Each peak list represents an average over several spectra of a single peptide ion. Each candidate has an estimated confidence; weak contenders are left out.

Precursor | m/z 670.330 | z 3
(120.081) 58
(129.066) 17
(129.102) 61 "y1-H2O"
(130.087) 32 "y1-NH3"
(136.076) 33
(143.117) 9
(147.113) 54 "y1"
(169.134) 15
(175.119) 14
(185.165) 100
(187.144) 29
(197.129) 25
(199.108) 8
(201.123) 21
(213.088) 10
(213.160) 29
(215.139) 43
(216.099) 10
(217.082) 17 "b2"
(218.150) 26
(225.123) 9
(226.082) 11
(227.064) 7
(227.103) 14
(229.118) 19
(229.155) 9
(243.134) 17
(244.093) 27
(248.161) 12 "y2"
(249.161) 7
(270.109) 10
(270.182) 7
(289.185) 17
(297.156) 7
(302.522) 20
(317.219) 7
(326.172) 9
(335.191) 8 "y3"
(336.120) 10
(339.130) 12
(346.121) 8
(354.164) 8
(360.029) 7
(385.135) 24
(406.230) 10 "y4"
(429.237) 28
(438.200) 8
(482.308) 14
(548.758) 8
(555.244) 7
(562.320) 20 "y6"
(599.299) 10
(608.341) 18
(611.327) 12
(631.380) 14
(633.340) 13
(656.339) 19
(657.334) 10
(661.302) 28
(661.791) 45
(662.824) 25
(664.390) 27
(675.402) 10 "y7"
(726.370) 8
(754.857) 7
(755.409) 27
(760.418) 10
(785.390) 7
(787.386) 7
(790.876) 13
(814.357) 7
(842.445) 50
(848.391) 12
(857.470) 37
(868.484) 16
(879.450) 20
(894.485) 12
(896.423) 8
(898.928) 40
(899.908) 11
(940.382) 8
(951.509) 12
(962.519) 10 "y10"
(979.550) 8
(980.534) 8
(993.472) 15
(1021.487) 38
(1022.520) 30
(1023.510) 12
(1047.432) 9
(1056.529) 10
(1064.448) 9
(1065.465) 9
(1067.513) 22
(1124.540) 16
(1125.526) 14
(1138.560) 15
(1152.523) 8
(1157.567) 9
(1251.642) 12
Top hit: ESDLALMTN[Deamidated]AGTEIGVASTK
Estimated confidence: 0.90
Competing matches: -
Formula: C83H141N21O34S | Theoretical neutral mass: 2007.9671 Da | Matched intensity: 13% | Backbone bonds with an ion: 8 of 19 | Protein: Glutamine--fructose-6-phosphate aminotransferase [isomerizing] (glmS, P17169) | Position in protein: 385-404

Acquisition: Biological source: Escherichia coli. Ion dissociation was performed by HCD.